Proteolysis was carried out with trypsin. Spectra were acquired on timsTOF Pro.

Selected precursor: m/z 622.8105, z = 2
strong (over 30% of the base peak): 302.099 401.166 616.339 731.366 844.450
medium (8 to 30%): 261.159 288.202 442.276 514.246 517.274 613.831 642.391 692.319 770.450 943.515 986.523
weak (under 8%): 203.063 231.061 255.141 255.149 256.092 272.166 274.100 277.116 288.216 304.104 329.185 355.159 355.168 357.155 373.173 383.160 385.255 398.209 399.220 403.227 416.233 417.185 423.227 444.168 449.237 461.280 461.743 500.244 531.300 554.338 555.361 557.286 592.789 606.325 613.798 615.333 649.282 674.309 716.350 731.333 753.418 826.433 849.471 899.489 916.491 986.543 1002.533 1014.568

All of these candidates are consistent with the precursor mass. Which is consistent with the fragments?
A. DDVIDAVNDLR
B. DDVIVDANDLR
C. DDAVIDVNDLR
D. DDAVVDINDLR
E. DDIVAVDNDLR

The answer is DDAVIDVNDLR, option C.

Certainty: 0.99
Peak annotations: a2 at 203.063, b2 at 231.061, a3 at 274.100, y2 at 288.202, b3 at 302.099, a4 at 373.173, b4-H2O at 383.160, int. DAVI at 399.220, b4 at 401.166, y3 at 403.227, y4-NH3 at 500.244, b5 at 514.246, y4 at 517.274, parent-H2O²⁺ at 613.798, y5 at 616.339, y6 at 731.366, y7-H2O at 826.433, y7 at 844.450, y8 at 943.515, y9 at 1014.568